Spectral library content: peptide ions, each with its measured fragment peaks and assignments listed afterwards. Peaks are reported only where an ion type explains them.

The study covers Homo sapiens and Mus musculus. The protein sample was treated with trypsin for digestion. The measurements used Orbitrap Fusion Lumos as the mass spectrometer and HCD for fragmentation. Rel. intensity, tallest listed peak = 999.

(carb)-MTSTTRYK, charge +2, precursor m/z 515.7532
147.059	165	a1
147.113	38	y1
161.092	13	internal-TS-CO
175.054	248	b1
189.087	13	internal-TS
258.091	62	b2-H2O
276.102	92	b2
310.177	39	y2
334.691	23	y5 2+
345.123	55	b3-H2O
369.201	21	y6-H2O 2+
378.207	144	y6 2+
419.725	47	y7-H2O 2+
428.731	285	y7 2+
446.171	17	b4-H2O
466.278	44	y3
506.749	195	prec-H2O 2+
507.241	220	prec-NH3 2+
549.315	14	y4-H2O
567.326	177	y4
650.363	25	y5-H2O
651.348	17	y5-NH3
668.373	357	y5
704.304	13	b6-NH3
721.330	50	b6
737.395	47	y6-H2O
738.379	29	y6-NH3
755.405	831	y6
838.442	67	y7-H2O
839.427	42	y7-NH3
856.452	999	y7
884.393	36	b7
Assignment confidence: high, 90%